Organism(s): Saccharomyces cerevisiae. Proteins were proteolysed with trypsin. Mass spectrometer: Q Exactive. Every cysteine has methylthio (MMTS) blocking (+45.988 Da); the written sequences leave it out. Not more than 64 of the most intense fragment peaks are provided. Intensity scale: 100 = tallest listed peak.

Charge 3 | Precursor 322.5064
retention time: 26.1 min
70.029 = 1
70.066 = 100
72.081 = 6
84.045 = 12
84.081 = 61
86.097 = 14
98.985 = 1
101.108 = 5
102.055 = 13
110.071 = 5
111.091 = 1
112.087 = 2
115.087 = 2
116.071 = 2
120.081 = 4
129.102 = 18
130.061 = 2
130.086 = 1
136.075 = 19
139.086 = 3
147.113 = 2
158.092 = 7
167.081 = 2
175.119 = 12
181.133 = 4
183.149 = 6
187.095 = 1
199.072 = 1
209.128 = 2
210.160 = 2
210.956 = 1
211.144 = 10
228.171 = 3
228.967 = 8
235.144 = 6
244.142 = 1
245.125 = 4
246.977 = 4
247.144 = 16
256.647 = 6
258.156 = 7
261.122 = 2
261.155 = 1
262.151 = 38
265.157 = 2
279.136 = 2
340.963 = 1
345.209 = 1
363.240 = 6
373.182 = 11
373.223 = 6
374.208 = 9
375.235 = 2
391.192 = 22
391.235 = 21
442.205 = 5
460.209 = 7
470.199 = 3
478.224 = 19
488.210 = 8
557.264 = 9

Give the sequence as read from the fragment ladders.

Precursor at m/z 322.5064 and 3+, hence neutral mass 964.497 Da.

y ladder from the C-terminus, baseline water + proton = 19.018:
y1 175.119: +156.101 = R
y2 262.151: +87.032 = S
y3 391.192: +129.041 = E
y4 478.224: +87.032 = S
How far from the last y ion to MH+? 487.28 = residues not identified by this step

b series (read from the N-terminus; start 1.007, a proton):
b2 228.171: +227.164 = possibly K + V (order not shown)
b3 391.235: +163.064 = Y

Given the precursor mass, the b ion at 391.235 and the y ion at 478.224 break bonds that are 97.05 apart: P

The steps fix {227.164}YPSESR, where a mass stands for residues that they leave open.

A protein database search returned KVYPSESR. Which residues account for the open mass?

- KV: calculated 227.163, observed 227.164
The whole peptide comes to 964.498 Da, against 964.497 measured.

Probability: 99%
Peak labels: P immonium at 70.066, V immonium at 72.081, E-H2O immonium at 84.045, K-NH3 immonium at 84.081, a1 at 101.108, E immonium at 102.055, R-NH3 immonium at 112.087, Y immonium at 136.075, y1-NH3 at 158.092, y1 at 175.119, y3-H2O++ at 187.095, b2-H2O at 210.160, b2-NH3 at 211.144, b2 at 228.171, y2-H2O at 244.142, y2-NH3 at 245.125, internal-YP at 261.122, y2 at 262.151, y5-H2O++ at 279.136, a3 at 363.240, y3-H2O at 373.182, b3-H2O at 373.223, b3-NH3 at 374.208, y3 at 391.192, b3 at 391.235, y4-H2O at 460.209, y4 at 478.224, y5-H2O at 557.264